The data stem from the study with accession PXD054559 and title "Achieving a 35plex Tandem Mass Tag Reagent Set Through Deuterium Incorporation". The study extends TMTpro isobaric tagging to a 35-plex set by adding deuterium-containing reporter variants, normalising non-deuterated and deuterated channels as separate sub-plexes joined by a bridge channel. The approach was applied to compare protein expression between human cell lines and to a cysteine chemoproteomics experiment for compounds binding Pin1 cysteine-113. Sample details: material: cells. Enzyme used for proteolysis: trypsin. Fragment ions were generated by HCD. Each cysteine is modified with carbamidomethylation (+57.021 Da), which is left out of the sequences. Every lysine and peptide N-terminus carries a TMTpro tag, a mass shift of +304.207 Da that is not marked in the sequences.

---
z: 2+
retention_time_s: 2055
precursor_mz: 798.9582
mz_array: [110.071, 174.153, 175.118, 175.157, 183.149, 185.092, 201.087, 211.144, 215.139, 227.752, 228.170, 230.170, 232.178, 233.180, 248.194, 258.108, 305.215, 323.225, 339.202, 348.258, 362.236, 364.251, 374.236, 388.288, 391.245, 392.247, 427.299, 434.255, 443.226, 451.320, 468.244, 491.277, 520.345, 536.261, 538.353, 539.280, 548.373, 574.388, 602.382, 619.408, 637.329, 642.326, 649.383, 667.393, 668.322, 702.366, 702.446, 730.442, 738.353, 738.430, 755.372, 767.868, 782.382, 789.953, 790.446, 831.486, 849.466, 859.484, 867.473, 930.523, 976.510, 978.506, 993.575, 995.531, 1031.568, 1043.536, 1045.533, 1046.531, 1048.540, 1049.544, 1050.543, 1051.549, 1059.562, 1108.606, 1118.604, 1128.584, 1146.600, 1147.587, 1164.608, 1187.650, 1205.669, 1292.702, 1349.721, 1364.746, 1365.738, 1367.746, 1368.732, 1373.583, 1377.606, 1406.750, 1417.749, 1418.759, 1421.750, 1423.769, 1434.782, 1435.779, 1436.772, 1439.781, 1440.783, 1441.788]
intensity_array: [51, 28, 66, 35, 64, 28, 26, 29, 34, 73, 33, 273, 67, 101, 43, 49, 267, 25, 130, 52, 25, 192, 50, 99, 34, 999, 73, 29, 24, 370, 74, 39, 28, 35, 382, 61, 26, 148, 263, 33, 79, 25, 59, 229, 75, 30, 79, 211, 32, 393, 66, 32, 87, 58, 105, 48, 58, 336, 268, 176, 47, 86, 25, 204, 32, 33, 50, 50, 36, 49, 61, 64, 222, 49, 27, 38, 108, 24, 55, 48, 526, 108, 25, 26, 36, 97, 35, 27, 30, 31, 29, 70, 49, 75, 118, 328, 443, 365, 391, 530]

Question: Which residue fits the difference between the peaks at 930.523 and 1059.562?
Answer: Gap of 129.039 observed, consistent with residue mass 129.043 for glutamate (E).

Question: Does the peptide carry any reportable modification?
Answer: No reportable modification.

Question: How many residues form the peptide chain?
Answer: Residue count: 9.

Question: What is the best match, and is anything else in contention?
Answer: SPLQEAESK [99%]

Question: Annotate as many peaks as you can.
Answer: 392.247 -> b1, 1205.669 -> y8, 738.430 -> y4, 538.353 -> y2, 451.320 -> y1, 859.484 -> b5, 867.473 -> y5, 305.215 -> intact tag, 602.382 -> b3, 667.393 -> y3, 1059.562 -> b7, 730.442 -> b4, 995.531 -> y6, 364.251 -> a1, 930.523 -> b6, 574.388 -> a3, 339.202 -> int PLQ, 1146.600 -> b8, 790.446 -> precursor-NH3(2+), 978.506 -> y6-NH3, 702.446 -> a4, 668.322 -> int PLQEAE, 468.244 -> int PLQE, 183.149 -> int PL-CO, 539.280 -> int PLQEA, 649.383 -> y3-H2O, 849.466 -> y5-H2O, 789.953 -> precursor-H2O(2+), 1108.606 -> y7, 258.108 -> int QE, 831.486 -> a5, 1187.650 -> y8-H2O, 1128.584 -> b8-H2O, 1031.568 -> a7, 211.144 -> int PL, 520.345 -> y2-H2O, 1118.604 -> a8, 201.087 -> int EA

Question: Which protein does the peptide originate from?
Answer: Centrosome-associated protein ALMS1 (ALMS1, Q8TCU4), residues 2361 to 2369.

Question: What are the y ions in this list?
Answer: y1, y2, y3, y4, y5, y6, y7 and y8.

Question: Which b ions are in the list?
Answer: b1, b3, b4, b5, b6, b7 and b8.